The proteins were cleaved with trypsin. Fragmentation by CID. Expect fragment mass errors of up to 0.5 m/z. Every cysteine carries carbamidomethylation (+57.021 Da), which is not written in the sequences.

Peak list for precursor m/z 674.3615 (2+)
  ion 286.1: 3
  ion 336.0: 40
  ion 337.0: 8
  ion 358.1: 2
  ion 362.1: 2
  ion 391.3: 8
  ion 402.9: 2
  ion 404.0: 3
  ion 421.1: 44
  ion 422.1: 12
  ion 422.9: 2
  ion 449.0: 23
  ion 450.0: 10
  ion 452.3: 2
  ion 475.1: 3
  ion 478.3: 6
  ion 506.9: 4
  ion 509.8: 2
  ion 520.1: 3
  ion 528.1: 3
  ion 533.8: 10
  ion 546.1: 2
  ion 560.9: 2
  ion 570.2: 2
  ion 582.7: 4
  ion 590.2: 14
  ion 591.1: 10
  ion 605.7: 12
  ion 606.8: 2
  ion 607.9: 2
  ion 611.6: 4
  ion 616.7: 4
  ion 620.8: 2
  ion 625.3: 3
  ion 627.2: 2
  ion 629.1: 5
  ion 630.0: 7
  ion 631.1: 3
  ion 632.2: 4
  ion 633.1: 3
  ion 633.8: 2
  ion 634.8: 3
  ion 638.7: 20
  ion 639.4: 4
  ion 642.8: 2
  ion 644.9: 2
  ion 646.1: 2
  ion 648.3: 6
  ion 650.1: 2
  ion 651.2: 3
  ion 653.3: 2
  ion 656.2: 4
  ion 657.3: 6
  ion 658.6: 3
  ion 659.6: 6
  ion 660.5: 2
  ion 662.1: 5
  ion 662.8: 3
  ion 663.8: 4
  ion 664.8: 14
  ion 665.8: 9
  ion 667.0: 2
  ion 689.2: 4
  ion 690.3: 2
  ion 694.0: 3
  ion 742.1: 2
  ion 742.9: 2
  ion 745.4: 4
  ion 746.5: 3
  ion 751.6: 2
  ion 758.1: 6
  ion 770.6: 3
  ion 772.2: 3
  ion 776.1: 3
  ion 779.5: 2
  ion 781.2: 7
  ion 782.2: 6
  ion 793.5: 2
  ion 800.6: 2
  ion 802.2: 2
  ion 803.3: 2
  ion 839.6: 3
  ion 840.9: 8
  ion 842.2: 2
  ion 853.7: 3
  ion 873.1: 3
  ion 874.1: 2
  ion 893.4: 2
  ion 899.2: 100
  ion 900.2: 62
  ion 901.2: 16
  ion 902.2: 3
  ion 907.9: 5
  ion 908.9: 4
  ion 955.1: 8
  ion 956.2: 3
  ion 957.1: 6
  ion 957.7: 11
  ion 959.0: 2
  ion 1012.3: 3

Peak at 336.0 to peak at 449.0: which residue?
That is a gap of 113.0, so it matches leucine or isoleucine (L/I) (residue mass 113.1).

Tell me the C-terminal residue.
Lysine [K].

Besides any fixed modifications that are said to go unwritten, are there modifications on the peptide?
Negative.

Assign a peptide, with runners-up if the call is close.
YGDIPLVDLQSK, probability 0.98

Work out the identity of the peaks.
b3 336.0, y3 362.1, a4 421.1, b4 449.0, y4 475.1, b5-H2O 528.1, b5 546.1, y5 590.2, y6 689.2, y7 802.2, y8 899.2, y8 isotope 900.2

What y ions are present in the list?
y3, y4, y5, y6, y7 and y8.